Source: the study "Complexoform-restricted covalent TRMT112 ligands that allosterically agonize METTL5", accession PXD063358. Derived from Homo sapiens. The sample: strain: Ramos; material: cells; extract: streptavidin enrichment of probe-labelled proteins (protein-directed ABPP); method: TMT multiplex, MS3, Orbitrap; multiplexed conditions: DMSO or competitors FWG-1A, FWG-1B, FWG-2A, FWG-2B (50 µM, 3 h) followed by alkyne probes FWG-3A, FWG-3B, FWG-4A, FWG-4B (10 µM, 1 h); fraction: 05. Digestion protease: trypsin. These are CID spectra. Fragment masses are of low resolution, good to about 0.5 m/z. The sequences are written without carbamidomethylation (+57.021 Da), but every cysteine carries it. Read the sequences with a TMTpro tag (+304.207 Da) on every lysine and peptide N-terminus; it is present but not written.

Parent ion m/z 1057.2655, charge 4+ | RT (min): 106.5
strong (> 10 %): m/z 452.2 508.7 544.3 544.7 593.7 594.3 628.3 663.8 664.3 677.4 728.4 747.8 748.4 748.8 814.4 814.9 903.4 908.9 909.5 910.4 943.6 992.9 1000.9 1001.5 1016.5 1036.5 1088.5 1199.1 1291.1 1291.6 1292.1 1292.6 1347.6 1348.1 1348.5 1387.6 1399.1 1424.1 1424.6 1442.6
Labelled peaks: {"y12": 1347.6, "y23²⁺": 1291.6, "y24²⁺ +I": 1348.1, "b3 +EEN": 677.4, "b5 +PE": 903.4, "b6 +I": 1016.5, "b7²⁺ +A": 544.3}
What it could be:
1. EENPEIAVSASTIPEQIQSLSVHDSQGPPNANEDYR - 0.60
Observed mass: 4225.033 Da